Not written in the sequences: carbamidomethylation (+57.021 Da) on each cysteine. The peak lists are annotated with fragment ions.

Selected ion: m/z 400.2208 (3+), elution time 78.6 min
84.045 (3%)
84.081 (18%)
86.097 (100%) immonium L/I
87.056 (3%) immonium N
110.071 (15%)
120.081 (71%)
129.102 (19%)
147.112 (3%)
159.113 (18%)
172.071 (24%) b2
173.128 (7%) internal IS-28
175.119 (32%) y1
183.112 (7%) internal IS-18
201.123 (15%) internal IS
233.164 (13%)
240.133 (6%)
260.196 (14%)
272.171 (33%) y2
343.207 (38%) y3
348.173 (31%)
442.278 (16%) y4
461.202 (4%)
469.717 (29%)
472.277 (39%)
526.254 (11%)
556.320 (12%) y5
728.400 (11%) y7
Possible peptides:
1. GNISVTANVAPR | very strong
Molecular formula: C50H87N17O17; Precursor error: -5.0 ppm; Bonds covered: 7 of 11; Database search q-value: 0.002; Protein's organism: Pseudomonas putida; Neutral mass: 1197.641 Da; Order not fixed by the main ion series: G1-N2, I3-V5, T6-A7

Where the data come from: The sample under study is from Pseudomonas putida KT2440. Recorded for this sample: strain: PaW85 (KT2440 isogenic); material: whole cells; genotype: wild type; medium: M9 glucose + casamino acids; time: mid-log phase. enzyme=trypsin. The spectra were recorded on LTQ Orbitrap XL.